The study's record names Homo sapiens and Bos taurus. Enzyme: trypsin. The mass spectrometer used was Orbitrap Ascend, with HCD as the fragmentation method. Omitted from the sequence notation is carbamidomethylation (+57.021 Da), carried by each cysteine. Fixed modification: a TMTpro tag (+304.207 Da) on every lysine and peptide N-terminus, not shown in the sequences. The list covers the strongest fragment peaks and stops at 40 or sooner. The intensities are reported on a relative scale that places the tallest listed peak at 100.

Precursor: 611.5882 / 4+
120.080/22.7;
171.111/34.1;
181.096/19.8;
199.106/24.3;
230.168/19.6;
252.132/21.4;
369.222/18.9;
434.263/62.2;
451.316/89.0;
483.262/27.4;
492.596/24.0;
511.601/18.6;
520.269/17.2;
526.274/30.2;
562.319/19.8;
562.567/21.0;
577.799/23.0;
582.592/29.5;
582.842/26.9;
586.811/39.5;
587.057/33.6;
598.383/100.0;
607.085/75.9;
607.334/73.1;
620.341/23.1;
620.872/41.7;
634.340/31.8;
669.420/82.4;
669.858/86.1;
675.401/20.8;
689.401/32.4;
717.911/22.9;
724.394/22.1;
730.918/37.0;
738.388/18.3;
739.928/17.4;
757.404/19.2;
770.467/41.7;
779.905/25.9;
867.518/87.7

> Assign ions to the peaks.
598.383 is y2; 451.316 is y1; 867.518 is y5; 669.858 is b8^2; 669.420 is y3; 607.085 is p-18^4; 607.334 is p-17^4; 434.263 is y5^2; 620.872 is b8-98^2; 770.467 is y4; 171.111 is int TP-28; 689.401 is b9-98^2; 634.340 is b7^2; 526.274 is b10^3; 779.905 is b10-18^2; 199.106 is int TP; 492.596 is b9^3; 577.799 is b6^2; 120.080 is F immonium; 181.096 is int TP-18; 738.388 is b9^2; 739.928 is b10-98^2

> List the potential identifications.
RRLS(ph)EQLAHTPTAFK
Assignment confidence: firm

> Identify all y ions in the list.
y1, y2, y3, y4 and y5.

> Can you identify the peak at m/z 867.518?
At m/z 867.518 the ion is y5, which denotes the last 5 residues (PTAFK), charge 1+.

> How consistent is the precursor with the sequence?
The computed m/z is 611.5921; the error is therefore -6.4 ppm.